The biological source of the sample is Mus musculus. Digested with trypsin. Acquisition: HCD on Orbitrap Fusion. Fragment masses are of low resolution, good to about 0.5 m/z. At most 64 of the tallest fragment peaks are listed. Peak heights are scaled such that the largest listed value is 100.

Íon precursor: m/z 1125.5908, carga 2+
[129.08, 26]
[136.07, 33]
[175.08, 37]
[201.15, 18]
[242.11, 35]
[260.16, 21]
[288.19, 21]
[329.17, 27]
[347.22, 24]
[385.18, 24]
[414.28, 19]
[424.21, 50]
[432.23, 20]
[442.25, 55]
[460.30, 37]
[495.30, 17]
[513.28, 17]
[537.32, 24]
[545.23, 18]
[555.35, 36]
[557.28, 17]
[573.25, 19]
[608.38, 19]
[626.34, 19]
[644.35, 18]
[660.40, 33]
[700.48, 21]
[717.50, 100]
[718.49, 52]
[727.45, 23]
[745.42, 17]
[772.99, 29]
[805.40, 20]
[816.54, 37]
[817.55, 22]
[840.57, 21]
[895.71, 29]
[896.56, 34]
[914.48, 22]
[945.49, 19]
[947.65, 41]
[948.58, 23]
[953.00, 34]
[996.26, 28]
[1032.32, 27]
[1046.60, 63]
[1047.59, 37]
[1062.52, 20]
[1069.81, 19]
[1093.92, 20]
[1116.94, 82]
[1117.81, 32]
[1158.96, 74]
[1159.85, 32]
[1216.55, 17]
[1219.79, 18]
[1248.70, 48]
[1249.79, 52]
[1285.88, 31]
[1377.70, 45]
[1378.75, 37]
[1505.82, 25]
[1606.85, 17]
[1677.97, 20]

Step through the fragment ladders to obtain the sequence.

With m/z 1125.5908 and charge 2+, the precursor has a neutral mass of 2249.167 Da.

In the y series, reading runs from the C-terminus and begins at water plus a proton (19.018):
y1 175.08: +156.06 = R
y2 288.19: +113.11 = L/I
y ion 660.40: +372.21 = possibly W + W
y ion 717.50: +57.10 = G
y ion 816.54: +99.04 = V
y ion 947.65: +131.11 = M
y ion 1046.60: +98.95 = V
y ion 1248.70: +202.10 = a gap consistent with A + M, or C + V, or D + S, or T + T
y ion 1377.70: +129.00 = E
y ion 1505.82: +128.12 = K/Q
y ion 1606.85: +101.03 = T
y ion 1677.97: +71.12 = A
The gap from the last y ion to the whole peptide (MH+) is 572.20, which corresponds to a stretch of undetermined residues

b ladder, read from the N-terminal end, beginning with a proton (1.007):
b ion 260.16: +259.15 = a gap consistent with C + R, or K/Q + M
b ion 347.22: +87.06 = S
b ion 460.30: +113.08 = L/I
b ion 573.25: +112.95 = L/I
b ion 644.35: +71.10 = A
b ion 745.42: +101.07 = T

From these steps alone: [gap 259.15]SLLAT(K/Q)E[gap 202.10]VMVG[gap 372.21]LR. Each L may be isoleucine.

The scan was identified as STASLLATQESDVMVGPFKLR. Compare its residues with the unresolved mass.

The gap of 259.15 is STA, calculated 259.117.
The gap of 202.10 is SD, calculated 202.059.
The gap of 372.21 is PFK, calculated 372.216.
Its calculated mass is 2249.173 Da, and the precursor gives 2249.167.

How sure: 99%
Identified fragments: 175.08 -> y1, 242.11 -> b3-18, 260.16 -> b3, 288.19 -> y2, 329.17 -> b4-18, 347.22 -> b4, 432.23 -> a5, 442.25 -> b5-18, 460.30 -> b5, 555.35 -> b6-18, 573.25 -> b6, 626.34 -> b7-18, 644.35 -> b7, 660.40 -> y5, 700.48 -> y6-17, 717.50 -> y6, 718.49 -> y6 13C, 727.45 -> b8-18, 745.42 -> b8, 816.54 -> y7, 817.55 -> y7 13C, 947.65 -> y8, 948.58 -> y8 13C, 953.00 -> y17^2+, 996.26 -> y18^2+, 1046.60 -> y9, 1047.59 -> y9 13C, 1116.94 -> p-18^2+, 1248.70 -> y11, 1377.70 -> y12, 1378.75 -> y12 13C, 1505.82 -> y13, 1606.85 -> y14, 1677.97 -> y15